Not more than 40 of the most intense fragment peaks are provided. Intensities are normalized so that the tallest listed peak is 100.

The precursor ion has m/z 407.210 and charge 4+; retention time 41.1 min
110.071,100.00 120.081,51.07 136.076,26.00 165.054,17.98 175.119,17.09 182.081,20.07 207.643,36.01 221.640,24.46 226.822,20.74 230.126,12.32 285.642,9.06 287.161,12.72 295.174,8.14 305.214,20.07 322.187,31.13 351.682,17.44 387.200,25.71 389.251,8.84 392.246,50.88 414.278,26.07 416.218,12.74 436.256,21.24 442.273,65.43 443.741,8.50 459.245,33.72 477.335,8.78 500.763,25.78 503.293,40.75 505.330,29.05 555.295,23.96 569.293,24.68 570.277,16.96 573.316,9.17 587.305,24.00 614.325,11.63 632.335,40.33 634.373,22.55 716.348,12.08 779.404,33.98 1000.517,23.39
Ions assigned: 182.081 y1+ +Y; 436.256 b1+ +[TMTpro]-M; 573.316 b2+ +H; 287.161 b2++; 351.682 b3++ +E; 387.200 b4++ +A; 443.741 b5++ +L; 1000.517 b6+ +N; 500.763 b6++; 569.293 b7++ +H; 110.071 immonium H; 136.076 immonium Y; 305.214 tag ion
Possible sequences: {"[TMTpro]-MHEALNHHVAY": "firm, 99%"}
Mods: a TMTpro tag on the N-terminus | Share of listed intensity explained: 33% | Cleavages seen: 8 of 10 | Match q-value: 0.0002 | Protein match: Putative molybdopterin oxidoreductase (Bd1612, Q6MML5) | Position in protein: 390-400 | Taxon: Bdellovibrio bacteriovorus
Likely also present: [TMTpro]-SLEQHFR [z=3] - 175.119 y1+; 322.187 y2+; 459.245 y3+; 505.330 b2+; 587.305 y4+; 634.373 b3+; 716.348 y5+

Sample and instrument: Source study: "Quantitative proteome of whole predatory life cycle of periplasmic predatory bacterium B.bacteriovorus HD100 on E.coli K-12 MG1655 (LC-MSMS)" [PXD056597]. Material from Bdellovibrio bacteriovorus HD100 was analysed. The sample: strain: HD100 and K-12 MG1655; material: cell pellet; genotype: wild type; medium: Ca/HEPES buffer. Digestion was done with trypsin. Mass spectrometer used: Orbitrap Fusion Lumos.